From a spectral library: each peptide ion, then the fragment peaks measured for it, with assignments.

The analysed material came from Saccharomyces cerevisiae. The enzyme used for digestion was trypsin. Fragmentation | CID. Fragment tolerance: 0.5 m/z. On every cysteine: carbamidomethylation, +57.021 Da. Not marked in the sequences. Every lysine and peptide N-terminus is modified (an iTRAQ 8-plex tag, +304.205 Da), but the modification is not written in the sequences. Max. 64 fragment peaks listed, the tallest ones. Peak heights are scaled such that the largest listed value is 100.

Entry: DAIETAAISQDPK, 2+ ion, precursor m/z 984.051
305.0  3; 388.3  4; 420.2  3 [b1]; 450.4  8; 451.2  5;
547.2  9; 548.2  98 [y2]; 549.3  8 [y2 iso1]; 569.2  3; 645.5  5;
693.8  6; 733.3  14 [b4]; 733.9  4; 745.0  3; 774.5  5;
788.5  3; 816.2  4; 834.3  3 [b5]; 851.4  4; 878.4  34 [y5];
879.1  3; 887.4  7 [b6-H2O]; 905.8  5; 910.2  16; 952.0  4;
953.5  3; 961.9  10; 974.8  8 [p-H2O^2]; 976.6  3 [b7]; 991.4  8 [y6];
1007.2  9; 1064.3  5; 1089.6  49 [b8]; 1101.6  3; 1133.5  7 [y8];
1143.6  4; 1158.7  4 [b9-H2O]; 1176.4  5 [b9]; 1193.6  5; 1234.1  6;
1259.4  12; 1285.6  3; 1286.4  12 [b10-H2O]; 1304.4  9 [b10]; 1363.8  7 [y10];
1401.5  5 [b11-H2O]; 1418.4  8; 1419.2  7; 1419.8  100 [b11]; 1421.2  6;
1490.7  3; 1516.8  3 [b12]; 1546.1  4; 1548.0  5; 1561.7  3;
1562.3  5; 1669.6  4; 1693.3  5; 1793.7  4; 1806.8  14;
1809.6  3; 1810.5  5; 1812.1  5; 1839.2  3
Confidence: 99%

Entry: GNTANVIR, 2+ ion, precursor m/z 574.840
175.1  12 [y1]; 230.1  5; 233.1  2; 271.1  7 [y2-NH3]; 288.2  3 [y2];
315.6  6; 324.6  9; 362.1  7 [b1]; 370.2  4 [y3-NH3]; 372.8  7;
381.6  8; 387.2  3 [y3]; 406.1  5; 408.7  3; 431.2  16;
465.1  4; 476.2  7 [b2]; 484.2  4 [y4-NH3]; 501.0  2; 542.6  2;
543.8  3; 549.2  2 [a3]; 552.8  21; 553.8  5; 557.7  3;
559.5  2; 565.6  12 [p-H2O^2]; 566.2  11; 577.3  3 [b3]; 635.3  4;
648.4  12 [b4]; 673.3  5 [y6]; 743.3  6; 762.3  30 [b5]; 787.3  6 [y7];
833.4  3; 844.3  9 [b6-NH3]; 845.5  4; 861.4  45 [b6]; 916.4  6;
917.5  5; 919.5  18; 946.3  2; 970.4  4; 971.4  2;
973.4  5; 974.6  60 [b7]; 976.3  5; 987.5  42; 988.5  83;
989.6  33; 990.5  34; 991.5  66; 992.5  66; 993.5  100;
994.6  68; 1016.4  3; 1017.6  3; 1018.5  3; 1019.4  2;
1020.6  6; 1021.7  3; 1022.4  4; 1023.3  3
Confidence: 90%
Other candidates: GNTANVLR (10%)